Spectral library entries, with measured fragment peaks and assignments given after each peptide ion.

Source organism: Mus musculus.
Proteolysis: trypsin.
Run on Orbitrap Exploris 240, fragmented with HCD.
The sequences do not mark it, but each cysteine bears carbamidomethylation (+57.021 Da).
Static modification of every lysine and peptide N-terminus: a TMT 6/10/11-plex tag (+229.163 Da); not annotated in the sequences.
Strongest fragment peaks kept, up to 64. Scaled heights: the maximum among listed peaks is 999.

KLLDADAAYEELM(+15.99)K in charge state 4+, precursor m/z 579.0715
557.8386 999 [b6++];
593.3566 770 [b7++];
628.8745 691 [b8++];
136.0737 573 [imm(Y)];
459.3058 289 [y2-CH4SO];
464.8082 230 [b4++];
376.2699 224 [y1];
523.3030 217 [y2];
572.3879 132 [y3-CH4SO];
230.1666 115 [tag ion];
701.4277 84 [y4-CH4SO];
614.8774 82;
710.4039 72 [b9++];
636.3853 71 [y3];
774.9247 68 [b10++];
230.1566 56 [y2-CH4SO++];
1256.7400 54 [b8];
1114.6699 50 [b6];
1185.7037 44 [b7];
500.3256 40 [b5++];
696.4065 38;
683.4165 38;
407.2957 38 [b3++];
557.3372 38;
765.4237 37 [y4];
293.1085 36 [int(YE)];
830.4698 36 [y5-CH4SO];
432.2827 33;
262.1551 32 [y2++];
794.4475 31;
928.6086 31 [b4];
521.8475 30;
259.0886 30 [int(EE)];
628.3732 29;
119.0475 28;
265.1141 28 [int(YE-CO)];
592.8571 28;
241.0782 26 [int(EE-H2O)];
342.2124 26;
286.6978 25 [y3-CH4SO++];
812.4578 23;
180.0992 23;
587.4178 23 [b1];
957.5462 22;
318.6965 22 [y3++];
956.5464 20;
207.1094 19;
197.1252 19;
215.1356 18;
508.8403 18;
350.7544 18 [b2++];
248.1766 17;
1099.6185 17;
747.4150 17 [y4-H2O];
839.9452 16 [b11++ 13C];
110.0698 15;
760.9268 15;
308.1554 14;
959.5511 14;
619.8719 14 [b8-H2O++];
1028.5836 13;
839.4406 13 [b11++];
336.7568 13;
193.1387 13
ID confidence: 99%

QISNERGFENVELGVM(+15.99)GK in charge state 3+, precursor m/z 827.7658
806.7654 999 [prec-CH4SO+++ 13C];
806.4312 562 [prec-CH4SO+++];
1130.5824 345;
816.8992 330 [b12++];
230.1665 311 [tag ion];
516.3266 303 [y3-CH4SO];
672.4151 298 [y5-CH4SO];
937.4867 224;
433.2909 196 [y2];
901.9508 185 [b14++];
358.2231 178 [b1];
785.4956 173 [y6-CH4SO];
702.8455 157 [b10++];
738.3813 133;
1130.0819 123;
802.9017 122;
873.4412 110 [b13++];
914.5362 110 [y7-CH4SO];
997.5101 107 [b7-NH3];
120.0791 97 [imm(F)];
645.8260 92 [b9++];
471.3059 85 [b2];
951.9852 81 [b15++ 13C];
752.3793 80 [b11++];
1030.5347 78;
800.7593 77;
330.2288 73 [a1];
615.3937 69 [y4-CH4SO];
1095.0654 65;
1122.0731 63;
823.0900 60;
859.4432 59;
940.4893 58 [b6-NH3];
736.4107 58 [y5];
951.4835 55 [b15++];
973.9941 53;
376.2703 52 [y1];
301.2390 52;
580.3239 49 [y3];
479.2621 48 [b6++];
1632.7905 46 [b12];
631.8288 45;
567.3082 44;
558.3361 42 [b3];
1273.6158 41 [b9-NH3];
1121.5725 41;
1144.5759 40 [b8-NH3];
1387.6555 38 [b10-NH3];
572.3519 38;
459.2695 36;
1094.5646 36;
1127.6450 36 [y9-CH4SO];
809.4418 36;
688.8481 35;
800.4315 35;
499.2599 34 [b7-NH3++];
273.2080 34;
188.1568 33;
822.7561 33;
808.9429 33;
443.3119 32 [a2];
792.4152 32;
915.5518 31;
1013.6038 31 [y8-CH4SO]
ID confidence: 99%